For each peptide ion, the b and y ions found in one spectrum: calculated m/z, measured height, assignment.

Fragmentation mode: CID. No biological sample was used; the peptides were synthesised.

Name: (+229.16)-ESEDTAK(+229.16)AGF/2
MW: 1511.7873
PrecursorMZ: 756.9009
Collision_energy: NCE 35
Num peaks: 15
359.213 18 b1
446.245 5 b2
575.287 17 b3
610.332 51 b7++
645.851 43 b8++
651.403 13 y4
674.361 44 b9++
690.314 100 b4
722.440 10 y5
791.362 7 b5
823.488 80 y6
862.399 10 b6
938.514 18 y7
1067.557 7 y8
1154.589 23 y9

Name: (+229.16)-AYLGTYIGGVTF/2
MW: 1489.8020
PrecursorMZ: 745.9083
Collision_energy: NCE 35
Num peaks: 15
267.134 39 y2
464.271 8 b2
480.245 17 y5
577.355 8 b3
593.329 22 y6
634.376 3 b4
735.424 6 b5
756.393 6 y7
898.487 31 b6
914.462 6 y9
1011.571 50 b7
1027.546 6 y10
1068.593 11 b8
1125.614 28 b9
1224.683 100 b10

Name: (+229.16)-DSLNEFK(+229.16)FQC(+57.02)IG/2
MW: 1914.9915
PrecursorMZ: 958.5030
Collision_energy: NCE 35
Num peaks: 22
345.197 12 b1
432.229 7 b2
545.313 8 b3
624.281 2 y5
646.866 27 b7++
659.356 13 b4
720.400 23 b8++
784.430 100 b9++
786.408 1 y11++
788.399 29 b5
864.445 90 b10++
920.987 48 b11++
935.467 12 b6
981.539 16 y6
1128.607 28 y7
1257.650 11 y8
1292.725 12 b7
1371.693 14 y9
1439.793 7 b8
1484.777 5 y10
1567.852 4 b9
1571.809 20 y11

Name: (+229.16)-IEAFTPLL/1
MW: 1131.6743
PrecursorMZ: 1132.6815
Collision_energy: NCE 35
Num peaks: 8
343.254 3 b1
472.297 21 b2
543.334 27 b3
690.402 53 b4
790.435 2 y7
791.450 100 b5
888.503 2 b6
1001.587 29 b7

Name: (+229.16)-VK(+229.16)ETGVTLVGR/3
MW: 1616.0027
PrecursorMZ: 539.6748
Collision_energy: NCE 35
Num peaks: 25
175.119 7 y1
232.140 3 y2
329.239 17 b1
331.209 5 y3
343.752 14 b2++
408.273 70 b3++
444.293 15 y4
458.797 32 b4++
466.264 3 y9++
487.308 28 b5++
545.341 14 y5
587.366 60 b7++
643.908 100 b8++
644.409 45 y6
686.497 2 b2
693.442 52 b9++
701.430 23 y7
721.953 55 b10++
802.478 28 y8
815.539 1 b3
916.587 1 b4
931.521 6 y9
1072.677 1 b6
1286.808 1 b8
1288.779 1 y10

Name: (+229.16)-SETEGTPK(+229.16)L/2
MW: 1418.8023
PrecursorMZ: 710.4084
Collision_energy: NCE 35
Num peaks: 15
317.202 12 b1
446.245 35 b2
489.360 5 y2
547.292 15 b3
586.413 100 y3
644.861 57 b8++
676.335 56 b4
687.460 23 y4
733.357 15 b5
744.482 58 y5
834.404 59 b6
873.524 14 y6
931.457 1 b7
974.572 39 y7
1103.615 13 y8

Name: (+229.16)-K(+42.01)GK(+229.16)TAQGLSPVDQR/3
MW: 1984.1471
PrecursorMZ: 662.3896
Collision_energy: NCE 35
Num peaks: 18
303.178 28 y2
400.276 2 b1
458.305 2 b4++
493.824 3 b5++
517.273 1 y4
557.853 8 b6++
586.364 6 b7++
614.326 3 y5
642.906 13 b8++
686.422 18 b9++
701.358 2 y6
784.482 5 b11++
793.447 6 y13++
814.442 2 y7
841.996 100 b12++
871.463 4 y8
906.025 4 b13++
915.603 13 b4

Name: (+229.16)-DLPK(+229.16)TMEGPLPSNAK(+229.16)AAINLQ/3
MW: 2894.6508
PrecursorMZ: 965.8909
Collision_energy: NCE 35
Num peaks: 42
345.197 21 b1
456.800 5 b4++
458.281 12 b2
493.813 2 y7++
507.323 7 b5++
558.325 7 y5
572.844 12 b6++
629.362 2 y6
637.365 58 b7++
665.876 42 b8++
678.396 16 y11++
714.402 33 b9++
770.944 100 b10++
783.464 5 y13++
811.975 5 y14++
819.470 5 b11++
862.987 9 b12++
912.592 9 b4
920.008 12 b13++
942.017 2 y16++
955.526 5 b14++
986.620 12 y7
1013.640 5 b5
1057.657 9 y8
1134.156 23 b15++
1144.680 5 b6
1169.674 19 b16++
1171.169 5 y18++
1171.700 7 y9
1205.193 28 b17++
1219.696 26 y19++
1258.732 7 y10
1261.735 30 b18++
1273.723 19 b7
1276.238 16 y20++
1318.756 19 b19++
1330.744 14 b8
1355.784 58 y11
1375.298 7 b20++
1540.881 21 b10
1565.921 5 y13
1622.943 14 y14

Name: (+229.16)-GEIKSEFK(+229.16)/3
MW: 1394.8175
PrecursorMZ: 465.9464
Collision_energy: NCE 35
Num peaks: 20
188.642 9 y1++
262.176 5 y2++
287.192 1 b1
326.697 2 y3++
329.210 5 b4++
370.213 4 y4++
372.726 18 b5++
376.276 65 y1
416.234 45 b2
434.260 19 y5++
437.248 30 b6++
490.803 17 y6++
510.782 11 b7++
523.344 100 y2
529.318 71 b3
555.324 3 y7++
652.387 30 y3
657.413 60 b4
739.419 43 y4
744.445 1 b5

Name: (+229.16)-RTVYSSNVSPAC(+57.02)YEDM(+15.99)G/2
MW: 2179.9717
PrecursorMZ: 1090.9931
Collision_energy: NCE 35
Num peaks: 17
630.208 2 y5
749.451 4 b4
776.393 4 b12++
790.238 2 y6
857.925 4 b13++
922.446 16 b14++
923.515 2 b6
958.328 16 y8
979.959 100 b15++
1037.558 8 b7
1045.360 12 y9
1053.477 6 b16++
1136.626 20 b8
1223.658 27 b9
1391.748 6 b11
1551.779 4 b12
1714.842 2 b13

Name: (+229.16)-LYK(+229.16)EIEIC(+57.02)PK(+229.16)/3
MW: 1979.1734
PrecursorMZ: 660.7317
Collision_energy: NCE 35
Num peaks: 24
317.183 2 y3++
343.254 5 b1
376.276 14 y1
432.291 8 b3++
473.328 52 y2
496.813 53 b4++
506.318 4 b2
553.355 22 b5++
617.876 100 b6++
633.359 22 y3
674.418 27 b7++
737.939 7 y8++
746.443 19 y4
754.433 39 b8++
802.960 1 b9++
819.470 25 y9++
875.486 30 y5
988.570 8 y6
992.618 2 b4
1105.702 2 b5
1117.612 3 y7
1234.745 4 b6
1347.829 3 b7
1507.859 2 b8

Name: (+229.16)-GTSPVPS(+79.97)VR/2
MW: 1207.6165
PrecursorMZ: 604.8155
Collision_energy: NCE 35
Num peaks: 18
175.119 5 y1
274.187 26 y2
287.192 2 b1
367.683 1 y6++
388.239 1 b2
411.199 1 y7++
441.186 11 y3
461.723 3 y8++
475.271 13 b3
538.238 49 y4
572.324 100 b4
637.307 3 y5
671.393 92 b5
734.360 7 y6
768.445 2 b6
821.392 4 y7
935.444 5 b7
1034.512 5 b8

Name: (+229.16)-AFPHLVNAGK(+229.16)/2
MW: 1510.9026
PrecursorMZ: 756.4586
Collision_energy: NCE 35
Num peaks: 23
301.207 29 b1
359.226 2 y5++
376.276 18 y1
433.297 17 y2
448.276 59 b2
484.298 11 y7++
504.334 15 y3
504.795 2 b7++
532.824 16 y8++
545.328 3 b3
606.359 13 y9++
618.377 44 y4
682.387 21 b4
717.446 49 y5
795.471 28 b5
830.530 24 y6
894.540 34 b6
967.589 10 y7
1008.583 11 b7
1064.641 100 y8
1079.620 8 b8
1136.641 10 b9
1211.710 6 y9

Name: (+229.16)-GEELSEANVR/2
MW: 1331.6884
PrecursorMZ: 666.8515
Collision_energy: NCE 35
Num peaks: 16
274.187 5 y2
287.192 8 b1
388.230 15 y3
416.234 33 b2
459.267 100 y4
545.277 61 b3
588.310 11 y5
675.342 13 y6
745.393 26 b5
788.426 47 y7
874.436 94 b6
917.469 30 y8
945.473 31 b7
1046.511 9 y9
1059.516 47 b8
1158.584 31 b9